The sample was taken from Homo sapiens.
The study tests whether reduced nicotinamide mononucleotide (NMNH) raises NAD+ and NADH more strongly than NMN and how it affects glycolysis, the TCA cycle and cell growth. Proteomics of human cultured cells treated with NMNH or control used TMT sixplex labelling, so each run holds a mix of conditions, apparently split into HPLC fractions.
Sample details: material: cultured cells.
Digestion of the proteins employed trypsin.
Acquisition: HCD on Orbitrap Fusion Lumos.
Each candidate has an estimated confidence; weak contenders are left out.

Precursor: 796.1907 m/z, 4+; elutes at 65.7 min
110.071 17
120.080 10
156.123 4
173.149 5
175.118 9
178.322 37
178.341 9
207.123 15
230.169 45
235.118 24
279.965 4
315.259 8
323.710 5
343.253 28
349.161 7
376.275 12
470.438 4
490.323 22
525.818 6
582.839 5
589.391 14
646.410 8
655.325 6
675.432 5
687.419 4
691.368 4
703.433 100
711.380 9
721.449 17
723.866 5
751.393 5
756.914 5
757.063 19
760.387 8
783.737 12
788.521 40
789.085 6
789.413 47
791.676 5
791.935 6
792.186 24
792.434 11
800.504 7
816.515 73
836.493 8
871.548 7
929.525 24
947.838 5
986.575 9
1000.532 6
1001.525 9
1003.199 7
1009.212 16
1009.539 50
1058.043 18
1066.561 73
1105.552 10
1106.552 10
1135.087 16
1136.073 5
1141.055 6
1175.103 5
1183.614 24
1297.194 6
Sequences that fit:
1. [TMT6plex]-IFVGGIPHNC[Carbamidomethyl]GETELREYFK[TMT6plex]K[TMT6plex]	99%
Molecular formula: C137[13C]12H232N33[15N]3O38S
Backbone bonds with an ion: 14 of 20
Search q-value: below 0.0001
From protein: DAZ-associated protein 1 (DAZAP1, Q96EP5)
Residues: 115-135
Taxon: Homo sapiens
Measured neutral mass: 3180.734 Da
Order not fixed by the main ion series: T13-E14, L15-K20
Peak labels:
110.071 17 H immonium
120.080 10 F immonium
156.123 4 ?
173.149 5 ?
175.118 9 ?
178.322 37 ?
178.341 9 ?
207.123 15 int. PH-CO
230.169 45 cleaved tag
235.118 24 int. PH
279.965 4 ?
315.259 8 a_1
323.710 5 ?
343.253 28 b_1
349.161 7 int. PHN
376.275 12 y_1
470.438 4 ?
490.323 22 b_2
525.818 6 b_8^2
582.839 5 b_9^2
589.391 14 b_3
646.410 8 b_4
655.325 6 ?
675.432 5 ?
687.419 4 ?
691.368 4 b_11^2
703.433 100 b_5
711.380 9 y_13^3
721.449 17 y_7^2
723.866 5 ?
751.393 5 ?
756.914 5 ?
757.063 19 y_14^3
760.387 8 ?
783.737 12 ?
788.521 40 a_6
789.085 6 ?
789.413 47 y_15^3
791.676 5 ?
791.935 6 parent-NH3^4
792.186 24 ?
792.434 11 ?
800.504 7 ?
816.515 73 b_6
836.493 8 y_9^2
871.548 7 ?
929.525 24 y_11^2
947.838 5 ?
986.575 9 ?
1000.532 6 y_12-H2O^2
1001.525 9 ?
1003.199 7 ?
1009.212 16 ?
1009.539 50 y_12^2
1058.043 18 y_13-NH3^2
1066.561 73 y_13^2
1105.552 10 ?
1106.552 10 ?
1135.087 16 y_14^2
1136.073 5 ?
1141.055 6 ?
1175.103 5 y_15-NH3^2
1183.614 24 y_15^2
1297.194 6 ?